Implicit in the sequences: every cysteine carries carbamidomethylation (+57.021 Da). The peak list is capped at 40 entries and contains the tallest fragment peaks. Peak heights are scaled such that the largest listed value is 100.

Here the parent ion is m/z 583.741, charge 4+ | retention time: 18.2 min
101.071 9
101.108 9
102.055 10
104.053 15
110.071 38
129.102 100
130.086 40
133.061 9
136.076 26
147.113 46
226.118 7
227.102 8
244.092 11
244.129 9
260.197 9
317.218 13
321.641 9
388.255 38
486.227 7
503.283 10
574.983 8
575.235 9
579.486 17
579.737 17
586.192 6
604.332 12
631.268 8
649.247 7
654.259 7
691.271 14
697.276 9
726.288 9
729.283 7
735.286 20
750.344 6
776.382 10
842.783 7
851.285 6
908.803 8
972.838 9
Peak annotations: 129.102 y1-H2O+, 147.113 y1+, 130.086 y1-NH3+, 110.071 imm. H, 388.255 y4+, 136.076 imm. Y, 735.286 y20+++, 579.737 parent-NH3++++ isotope, 579.486 parent-NH3++++, 104.053 imm. M, 317.218 y3+, 604.332 y6+, 244.092 int. DQ, 503.283 y5+, 102.055 imm. E, 776.382 y8+, 244.129 b2+, 726.288 y13++, 260.197 y2+, 101.071 imm. Q, 101.108 a1+, 227.102 b2-NH3+, 226.118 b2-H2O+, 654.259 y18+++, 486.227 b5+, 649.247 y12-NH3++, 729.283 b20+++, 750.344 b7+
Top hit: KDQGGYTMHQDQEGDTDAGLK with a calcium ion in place of two protons (+37.947 Da) (unlocalised)
ID confidence: 0.90
Runners-up: n/a
Organism: Homo sapiens
Precursor neutral mass: 2330.935 Da

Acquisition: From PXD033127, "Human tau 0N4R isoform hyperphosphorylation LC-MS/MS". Species of origin: Homo sapiens. Conditions of this sample: material: recombinant tau 0N4R protein; genotype: wild type tau; treatment: PKA then SAPK4 phosphorylation. Enzyme: trypsin. Instrument: Q Exactive.